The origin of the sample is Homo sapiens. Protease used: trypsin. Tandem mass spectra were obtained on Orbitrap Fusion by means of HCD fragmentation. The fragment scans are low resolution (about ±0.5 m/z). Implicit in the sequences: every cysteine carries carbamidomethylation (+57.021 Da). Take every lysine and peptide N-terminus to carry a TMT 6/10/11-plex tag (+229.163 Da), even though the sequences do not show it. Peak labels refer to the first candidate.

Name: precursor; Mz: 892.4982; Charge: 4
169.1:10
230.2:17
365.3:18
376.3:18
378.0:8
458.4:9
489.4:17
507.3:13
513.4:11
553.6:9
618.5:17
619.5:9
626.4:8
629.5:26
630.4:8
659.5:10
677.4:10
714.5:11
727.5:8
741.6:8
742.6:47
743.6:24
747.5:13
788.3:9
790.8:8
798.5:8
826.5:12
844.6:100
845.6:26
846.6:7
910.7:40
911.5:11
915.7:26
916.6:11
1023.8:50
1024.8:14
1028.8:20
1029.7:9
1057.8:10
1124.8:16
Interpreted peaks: 376.3 y1 +K; 489.4 y2 +I; 618.5 y3 +E; 747.5 y4 +E; 844.6 y5 +P; 915.7 y6 +A; 458.4 y6^2; 1028.8 y7 +L; 629.5 b4; 742.6 b5 +L; 910.7 b7 +PA; 1023.8 b8 +I; 1124.8 b9 +T; 619.5 y3 13C; 630.4 b4 13C; 743.6 b5 13C; 845.6 y5 13C; 911.5 b7 13C; 916.6 y6 13C; 1024.8 b8 13C; 1029.7 y7 13C
Sequences that fit: {"VVSNLPAITM[+15.9949]EEVAPVSVSDAALLAPEEIK": "very likely, 90%"}
Mods: oxidation on M10
Molecular formula: C153[13C]8H270N34[15N]2O51S
Monoisotopic mass: 3565.9570 Da
Mass error: +1.9 ppm
Taxon: Homo sapiens
Observed mass: 3565.964 Da